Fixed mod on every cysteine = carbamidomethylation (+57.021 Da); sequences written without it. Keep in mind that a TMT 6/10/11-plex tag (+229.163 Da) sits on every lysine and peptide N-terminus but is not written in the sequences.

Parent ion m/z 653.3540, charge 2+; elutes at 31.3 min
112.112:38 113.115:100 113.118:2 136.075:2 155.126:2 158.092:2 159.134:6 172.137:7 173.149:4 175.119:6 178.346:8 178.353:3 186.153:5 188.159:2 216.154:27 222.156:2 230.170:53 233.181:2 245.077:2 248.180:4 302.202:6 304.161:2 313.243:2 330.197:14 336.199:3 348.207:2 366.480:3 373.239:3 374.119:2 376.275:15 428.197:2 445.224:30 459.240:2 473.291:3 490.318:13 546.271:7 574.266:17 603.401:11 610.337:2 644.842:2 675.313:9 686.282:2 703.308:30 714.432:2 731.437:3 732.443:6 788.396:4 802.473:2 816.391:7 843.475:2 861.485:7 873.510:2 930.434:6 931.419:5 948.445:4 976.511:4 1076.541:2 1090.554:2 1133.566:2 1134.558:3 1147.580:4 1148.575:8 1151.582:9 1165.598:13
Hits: {"DNEDINK": 0.40, "DNDENIK": 0.25}
Measured neutral mass: 1304.693 Da
Fragment assignments, assuming the first: y1 = 376.28 | y2 = 490.32 | y3 = 603.40 | b2 = 459.24 | b4 = 703.31 | b5 = 816.39 | b6 = 930.43 | y2-NH3 = 473.29 | b4-NH3 = 686.28 | a4 = 675.31 | a5 = 788.40 | precursor-NH3^2 = 644.84 | tag ion = 230.17

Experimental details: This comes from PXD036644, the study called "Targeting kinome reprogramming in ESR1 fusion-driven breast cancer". Species in the dataset: Homo sapiens and Mus musculus. The sample: material: patient-derived xenograft tumor; clinical group: ER-positive breast cancer; fraction: 05. Protein cleavage by trypsin. Mass spectrometer: LTQ Orbitrap. Fragmentation method: HCD.